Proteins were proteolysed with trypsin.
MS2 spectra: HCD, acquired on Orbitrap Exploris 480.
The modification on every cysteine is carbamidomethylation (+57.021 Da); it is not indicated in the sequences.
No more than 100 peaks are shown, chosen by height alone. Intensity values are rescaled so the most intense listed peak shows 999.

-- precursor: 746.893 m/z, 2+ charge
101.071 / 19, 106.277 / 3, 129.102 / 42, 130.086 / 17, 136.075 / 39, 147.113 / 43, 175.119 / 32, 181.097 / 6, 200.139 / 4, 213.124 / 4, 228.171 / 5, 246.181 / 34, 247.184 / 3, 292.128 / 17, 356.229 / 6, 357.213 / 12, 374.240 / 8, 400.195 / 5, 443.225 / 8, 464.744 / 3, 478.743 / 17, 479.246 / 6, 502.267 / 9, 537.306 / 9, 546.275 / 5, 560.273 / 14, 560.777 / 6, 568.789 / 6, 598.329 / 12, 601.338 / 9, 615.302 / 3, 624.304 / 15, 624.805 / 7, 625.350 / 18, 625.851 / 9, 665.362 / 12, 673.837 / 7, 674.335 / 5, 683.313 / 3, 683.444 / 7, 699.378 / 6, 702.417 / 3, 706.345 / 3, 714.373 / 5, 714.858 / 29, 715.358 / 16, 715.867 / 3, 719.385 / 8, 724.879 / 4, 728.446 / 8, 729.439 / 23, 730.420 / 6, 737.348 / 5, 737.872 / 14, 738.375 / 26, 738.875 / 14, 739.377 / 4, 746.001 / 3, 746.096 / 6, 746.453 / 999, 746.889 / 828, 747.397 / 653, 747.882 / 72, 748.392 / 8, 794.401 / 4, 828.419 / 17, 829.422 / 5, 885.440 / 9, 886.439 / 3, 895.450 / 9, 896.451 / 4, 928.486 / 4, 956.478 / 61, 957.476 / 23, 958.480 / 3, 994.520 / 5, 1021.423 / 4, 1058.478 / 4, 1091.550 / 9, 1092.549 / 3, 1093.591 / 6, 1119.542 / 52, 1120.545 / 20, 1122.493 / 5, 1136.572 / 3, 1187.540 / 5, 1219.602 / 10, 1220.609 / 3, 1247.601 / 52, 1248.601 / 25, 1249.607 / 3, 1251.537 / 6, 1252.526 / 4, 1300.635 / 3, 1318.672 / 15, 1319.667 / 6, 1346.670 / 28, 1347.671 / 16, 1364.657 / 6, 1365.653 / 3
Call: AGDRVVTEGAYQVK (almost certain, 99%)
Formula: C64H105N19O22
Matched intensity: 63%
Cleavages seen: 11 of 13
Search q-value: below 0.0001
Stretches of unproven order: A1-D3
Marked peaks:
101.07: a2
129.10: y1-H2O
130.09: y1-NH3
136.08: imm. Y
147.11: y1
228.17: y2-H2O
246.18: y2
247.18: y2 isotope
292.13: int. YQ
356.23: y3-H2O
357.21: y3-NH3
374.24: y3
400.20: b4
443.23: b9²⁺
478.74: b10²⁺
479.25: b10²⁺ isotope
537.31: y4
560.27: b11²⁺
560.78: b11²⁺ isotope
598.33: b6
615.30: b12-H2O²⁺
624.30: b12²⁺
624.81: b12²⁺ isotope
625.35: y11²⁺
625.85: y11²⁺ isotope
665.36: y6
673.84: b13²⁺
674.34: b13²⁺ isotope
699.38: b7
738.38: precursor-NH3²⁺
738.88: precursor-NH3²⁺ isotope
739.38: precursor-NH3²⁺ 2nd isotope
746.89: precursor²⁺
747.40: precursor²⁺ isotope
794.40: y7
828.42: b8
829.42: b8 isotope
885.44: b9
886.44: b9 isotope
895.45: y8
896.45: y8 isotope
928.49: a10
956.48: b10
957.48: b10 isotope
958.48: b10 2nd isotope
994.52: y9
1091.55: a11
1092.55: a11 isotope
1093.59: y10
1119.54: b11
1120.55: b11 isotope
1219.60: a12
1220.61: a12 isotope
1247.60: b12
1248.60: b12 isotope
1249.61: b12 2nd isotope
1318.67: a13
1319.67: a13 isotope
1346.67: b13
1347.67: b13 isotope